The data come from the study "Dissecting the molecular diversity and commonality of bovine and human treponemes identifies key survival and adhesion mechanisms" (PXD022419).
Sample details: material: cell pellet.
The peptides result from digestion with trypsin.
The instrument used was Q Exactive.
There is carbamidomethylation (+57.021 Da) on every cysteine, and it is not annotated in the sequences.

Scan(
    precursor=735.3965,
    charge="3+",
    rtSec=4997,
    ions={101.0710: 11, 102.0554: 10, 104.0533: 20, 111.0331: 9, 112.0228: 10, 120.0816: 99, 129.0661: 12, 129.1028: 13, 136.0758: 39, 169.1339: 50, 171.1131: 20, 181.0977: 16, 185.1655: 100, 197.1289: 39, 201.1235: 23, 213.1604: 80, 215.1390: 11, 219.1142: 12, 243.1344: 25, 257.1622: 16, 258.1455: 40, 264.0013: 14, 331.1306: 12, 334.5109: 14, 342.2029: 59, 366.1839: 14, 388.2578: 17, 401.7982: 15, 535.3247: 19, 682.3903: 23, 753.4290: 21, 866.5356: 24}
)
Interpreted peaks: y3 +LQK at 388.2578, y4 +F at 535.3247, y5 +F at 682.3903, y6 +A at 753.4290, b2 +VL at 213.1604, b3 +E at 342.2029, y1-H2O at 129.1028, y2-H2O at 257.1622, y2-NH3 at 258.1455, a2 at 185.1655, internal PV-CO at 169.1339, internal PV at 197.1289, internal LE-CO at 215.1390, internal AF at 219.1142, internal LE at 243.1344, internal AFF at 366.1839, imm Q at 101.0710, imm E at 102.0554, imm M at 104.0533, imm F at 120.0816
Possible identities:
* VLELPVPTMGGEDIAFFLQK, probability 0.90
Calculated monoisotopic mass: 2203.1599 Da
Error: +3.5 ppm
Matched intensity: 77%
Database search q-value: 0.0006
Protein match: Amidohydrolase (cpsA, A0A0B7GQX8)
Position in protein: 325-344
Neutral mass: 2203.168 Da